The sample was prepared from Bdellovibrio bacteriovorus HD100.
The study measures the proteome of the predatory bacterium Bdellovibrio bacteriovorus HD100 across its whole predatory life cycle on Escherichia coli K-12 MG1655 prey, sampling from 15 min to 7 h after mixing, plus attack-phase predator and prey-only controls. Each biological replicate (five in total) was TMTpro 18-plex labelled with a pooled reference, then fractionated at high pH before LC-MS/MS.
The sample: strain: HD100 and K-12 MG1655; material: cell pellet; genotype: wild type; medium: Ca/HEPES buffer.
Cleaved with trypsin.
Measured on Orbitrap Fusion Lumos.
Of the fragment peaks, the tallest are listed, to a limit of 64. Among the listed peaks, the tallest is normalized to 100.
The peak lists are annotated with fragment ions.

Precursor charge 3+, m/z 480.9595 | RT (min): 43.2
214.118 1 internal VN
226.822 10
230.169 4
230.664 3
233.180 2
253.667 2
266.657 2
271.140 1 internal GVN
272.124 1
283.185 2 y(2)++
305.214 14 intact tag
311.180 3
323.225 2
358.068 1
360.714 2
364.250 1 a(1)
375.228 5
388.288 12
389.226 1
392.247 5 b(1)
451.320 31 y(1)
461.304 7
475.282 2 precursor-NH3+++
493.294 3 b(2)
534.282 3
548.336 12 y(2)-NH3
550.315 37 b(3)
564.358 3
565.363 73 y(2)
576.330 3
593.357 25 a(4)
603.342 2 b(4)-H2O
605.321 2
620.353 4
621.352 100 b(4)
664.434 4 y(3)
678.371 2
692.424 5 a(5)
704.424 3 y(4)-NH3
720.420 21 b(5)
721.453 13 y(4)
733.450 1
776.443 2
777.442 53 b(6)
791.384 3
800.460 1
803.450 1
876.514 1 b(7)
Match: [TMTpro]-STGAVGVNK[TMTpro]
Confidence in the match: firm, 99%
Molecular formula: C50[13C]14H111N13[15N]4O19; Calculated mass: 1439.8593 Da; Error: -1.8 ppm; Share of listed intensity explained: 83%; Precursor neutral mass: 1439.857 Da; Residues the ladder does not order: none